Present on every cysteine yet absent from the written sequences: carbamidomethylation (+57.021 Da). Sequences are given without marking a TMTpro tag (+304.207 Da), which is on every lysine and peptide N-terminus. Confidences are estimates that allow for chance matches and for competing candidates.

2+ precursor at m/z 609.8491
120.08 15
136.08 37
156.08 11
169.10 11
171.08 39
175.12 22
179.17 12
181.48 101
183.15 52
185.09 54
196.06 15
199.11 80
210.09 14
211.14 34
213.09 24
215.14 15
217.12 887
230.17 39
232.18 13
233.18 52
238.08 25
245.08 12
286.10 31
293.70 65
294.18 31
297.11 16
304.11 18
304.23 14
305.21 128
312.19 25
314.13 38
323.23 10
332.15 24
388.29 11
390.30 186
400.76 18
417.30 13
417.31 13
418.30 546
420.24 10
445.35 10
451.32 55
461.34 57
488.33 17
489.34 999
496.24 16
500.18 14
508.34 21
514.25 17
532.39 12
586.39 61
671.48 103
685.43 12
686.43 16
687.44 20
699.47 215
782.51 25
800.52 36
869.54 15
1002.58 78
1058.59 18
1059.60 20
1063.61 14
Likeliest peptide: LAPITSDPT (firm, 99%)
Formula: C48[13C]7H92N10[15N]2O18 | Monoisotopic mass: 1217.6828 Da | Precursor mass error: +0.7 ppm | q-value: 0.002 | Observed mass: 1217.684 Da | Cleavage: one end was not made by the enzyme | Order taken from the database: P8-T9
Peak identities: 217.12 (y2), 332.15 (y3), 418.30 (b1), 489.34 (b2), 586.39 (b3), 699.47 (b4), 800.52 (b5), 1002.58 (b7), 199.11 (y2-H2O), 314.13 (y3-H2O), 782.51 (b5-H2O), 869.54 (b6-H2O), 390.30 (a1), 461.34 (a2), 671.48 (a4), 169.10 (int. AP), 183.15 (int. PI-CO), 185.09 (int. DP-CO), 211.14 (int. PI), 213.09 (int. DP), 215.14 (int. IT), 286.10 (int. TSD-H2O), 294.18 (int. PIT-H2O), 304.11 (int. TSD), 312.19 (int. PIT), 514.25 (int. PITSD), 305.21 (tag ion)

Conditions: Species listed for the study: Homo sapiens and Mus musculus. The study tests whether the enzyme PCMT1 forms the C-terminal cyclic imide degron recognised by cereblon (CRBN), and how PCMT1 and CRBN regulate substrates such as GLUL and PPA1. The deposited runs are high-pH fractions of one TMT-multiplexed proteome of hippocampus from wild-type and Crbn knockout mice, with 4 mice per genotype. Experimental condition: run type: fraction series; material: hippocampus; tmt channels: wild type and Crbn knockout mice (4 each); fraction: 10. The protease used was trypsin. Instrument used: Orbitrap Eclipse. Fragmentation used: HCD.